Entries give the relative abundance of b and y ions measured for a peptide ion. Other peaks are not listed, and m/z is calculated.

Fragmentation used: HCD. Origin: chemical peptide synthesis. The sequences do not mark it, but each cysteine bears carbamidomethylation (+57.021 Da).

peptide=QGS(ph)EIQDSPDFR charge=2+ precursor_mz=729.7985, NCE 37
175.12 <14> = y1
186.09 <4> = b2
322.19 <100> = y2
353.09 <2> = b3
437.21 <3> = y3
482.13 <2> = b4
534.27 <17> = y4
621.30 <58> = y5
736.33 <29> = y6
864.38 <46> = y7
977.47 <15> = y8
1106.51 <4> = y9

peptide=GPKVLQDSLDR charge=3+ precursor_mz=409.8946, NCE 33
155.08 <17> = b2
175.12 <100> = y1
245.63 <2> = y4^2+
248.17 <3> = b5^2+
283.18 <31> = b3
290.15 <61> = y2
312.20 <3> = b6^2+
382.24 <87> = b4
403.23 <60> = y3
490.26 <89> = y4
495.33 <51> = b5
605.29 <96> = y5
623.39 <8> = b6
733.35 <6> = y6
738.41 <6> = b7
846.43 <4> = y7
945.50 <2> = y8

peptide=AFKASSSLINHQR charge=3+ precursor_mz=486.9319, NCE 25
175.12 <3> = y1
219.11 <10> = b2
220.62 <3> = y3^2+
277.64 <8> = y4^2+
303.18 <8> = y2
334.19 <8> = y5^2+
347.21 <3> = b3
390.73 <3> = y6^2+
396.72 <2> = b8^2+
418.24 <6> = b4
434.24 <3> = y7^2+
440.24 <11> = y3
477.76 <8> = y8^2+
521.28 <31> = y9^2+
554.28 <42> = y4
556.79 <100> = y10^2+
578.81 <3> = b11^2+
620.84 <97> = y11^2+
667.36 <18> = y5
679.34 <8> = b7
694.38 <5> = y12^2+
780.45 <3> = y6
792.43 <16> = b8
867.48 <2> = y7
905.51 <2> = b9

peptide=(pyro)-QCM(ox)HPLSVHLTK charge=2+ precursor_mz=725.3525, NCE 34
147.11 <40> = y1
248.16 <71> = y2
272.07 <13> = b2
361.24 <28> = y3
419.11 <8> = b3
498.30 <31> = y4
516.30 <13> = y9^2+
545.23 <53> = b9^2+
556.16 <44> = b4
597.37 <11> = y5
601.78 <8> = b10^2+
684.40 <17> = y6
766.30 <15> = b6
797.49 <9> = y7
853.33 <14> = b7
894.54 <100> = y8
952.40 <32> = b8
1089.46 <20> = b9

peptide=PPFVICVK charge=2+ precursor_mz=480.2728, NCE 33
147.11 <25> = y1
195.11 <7> = b2
246.18 <12> = y2
342.18 <8> = b3
383.22 <1> = y6^2+
406.21 <34> = y3
431.75 <100> = y7^2+
441.25 <18> = b4
519.30 <39> = y4
554.33 <21> = b5
618.36 <53> = y5
714.36 <15> = b6
765.43 <55> = y6
813.43 <3> = b7
862.49 <64> = y7

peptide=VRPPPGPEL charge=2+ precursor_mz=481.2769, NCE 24
132.10 <16> = y1
256.18 <76> = b2
302.68 <2> = b6^2+
351.21 <9> = b7^2+
353.23 <1> = b3
358.20 <12> = y3
415.73 <22> = b8^2+
431.74 <1> = y8^2+
450.28 <2> = b4
512.27 <7> = y5
604.36 <47> = b6
609.32 <5> = y6
706.38 <100> = y7
830.45 <31> = b8
862.48 <1> = y8

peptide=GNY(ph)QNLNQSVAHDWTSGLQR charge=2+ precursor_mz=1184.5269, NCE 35
175.12 <19> = y1
303.18 <9> = y2
415.10 <34> = b3
473.28 <15> = y4
543.16 <16> = b4
560.32 <24> = y5
657.20 <7> = b5
661.36 <32> = y6
770.29 <7> = b6
847.44 <100> = y7
962.47 <49> = y8
1099.53 <50> = y9
1170.57 <61> = y10
1269.63 <28> = y11
1356.67 <33> = y12
1598.77 <15> = y14

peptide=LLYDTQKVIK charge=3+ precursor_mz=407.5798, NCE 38
147.11 <100> = y1
227.18 <19> = b2
260.20 <55> = y2
358.74 <11> = y6^2+
359.27 <33> = y3
416.25 <9> = y7^2+
487.36 <37> = y4
497.78 <6> = y8^2+
615.42 <13> = y5
716.47 <34> = y6
831.49 <41> = y7
994.56 <8> = y8

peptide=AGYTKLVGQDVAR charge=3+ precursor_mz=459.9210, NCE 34
129.07 <28> = b2
173.12 <1> = y3^2+
175.12 <28> = y1
246.16 <31> = y2
292.13 <6> = b3
345.22 <59> = y3
460.25 <80> = y4
493.29 <23> = y9^2+
521.27 <5> = b5
543.82 <15> = y10^2+
588.31 <15> = y5
625.35 <4> = y11^2+
634.36 <18> = b6
645.33 <100> = y6
653.86 <10> = y12^2+
733.42 <4> = b7
744.40 <66> = y7
790.45 <3> = b8
857.48 <57> = y8
985.58 <8> = y9
1086.63 <3> = y10

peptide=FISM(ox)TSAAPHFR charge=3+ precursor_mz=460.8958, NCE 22
175.12 <1> = y1
261.16 <17> = b2
278.65 <6> = y4^2+
314.17 <1> = y5^2+
322.19 <2> = y2
348.19 <2> = b3
393.21 <2> = y7^2+
443.73 <6> = y8^2+
459.25 <2> = y3
517.25 <5> = y9^2+
556.30 <21> = y4
560.76 <100> = y10^2+
617.31 <7> = y11^2+
627.34 <6> = y5
698.37 <5> = y6
754.34 <1> = b7
785.41 <6> = y7
886.45 <9> = y8